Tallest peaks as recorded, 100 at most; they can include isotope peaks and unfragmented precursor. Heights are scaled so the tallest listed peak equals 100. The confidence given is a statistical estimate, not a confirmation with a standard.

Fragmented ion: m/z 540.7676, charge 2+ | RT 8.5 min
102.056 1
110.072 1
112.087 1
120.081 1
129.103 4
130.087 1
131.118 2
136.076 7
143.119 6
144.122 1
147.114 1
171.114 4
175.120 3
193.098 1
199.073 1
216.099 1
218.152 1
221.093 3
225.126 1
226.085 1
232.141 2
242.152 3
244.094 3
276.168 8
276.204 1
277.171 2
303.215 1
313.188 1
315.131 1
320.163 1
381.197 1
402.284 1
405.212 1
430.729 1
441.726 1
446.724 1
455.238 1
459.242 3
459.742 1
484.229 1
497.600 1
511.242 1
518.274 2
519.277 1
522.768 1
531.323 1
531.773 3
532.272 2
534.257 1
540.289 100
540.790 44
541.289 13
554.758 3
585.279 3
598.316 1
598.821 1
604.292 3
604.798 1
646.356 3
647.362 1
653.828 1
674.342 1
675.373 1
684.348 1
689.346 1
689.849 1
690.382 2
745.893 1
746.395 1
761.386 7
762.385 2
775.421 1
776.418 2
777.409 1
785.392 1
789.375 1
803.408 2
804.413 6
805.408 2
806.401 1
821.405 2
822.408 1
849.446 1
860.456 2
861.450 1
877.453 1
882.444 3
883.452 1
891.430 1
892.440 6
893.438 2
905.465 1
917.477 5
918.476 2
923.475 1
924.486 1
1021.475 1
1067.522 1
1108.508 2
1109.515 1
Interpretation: YGVDDEVRK, highly likely
Modifications: none | Matched intensity: 16% | Bond coverage: 8 of 8 | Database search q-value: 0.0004 | Precursor neutral mass: 1079.521 Da
Annotated peaks:
102.056: imm. E
112.087: imm. R-NH3
129.103: y1-H2O
130.087: y1-NH3
136.076: imm. Y
147.114: y1
193.098: a2
221.093: b2
303.215: y2
320.163: b3
381.197: y6²⁺
402.284: y3
430.729: y7²⁺
459.242: y8²⁺
459.742: y8²⁺ isotope
531.323: y4
531.773: precursor-H2O²⁺
532.272: precursor-H2O²⁺ isotope
646.356: y5
647.362: y5 isotope
761.386: y6
762.385: y6 isotope
860.456: y7
917.477: y8
918.476: y8 isotope
Probable co-eluting peptide: LQALKGQPTVTHDGR/3 at m/z 540.97, with y1 175.120, y2 232.141, b2 242.152, b3 313.188, y4 484.229, y5 585.279, y6 684.348, y7 785.392, y8 882.444, y10 1067.522

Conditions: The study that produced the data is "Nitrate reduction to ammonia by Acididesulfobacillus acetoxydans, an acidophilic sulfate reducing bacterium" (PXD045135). Organism(s): Acididesulfobacillus acetoxydans. The sample: strain: DSM 29876; material: cells; medium: anoxic basal medium with glycerol and yeast extract; time: mid-exponential phase; treatment: nitrate as electron acceptor (20 mM nitrate). The proteins had been digested by trypsin. For these measurements the instrument was Orbitrap Exploris 480 and fragmentation was done by HCD.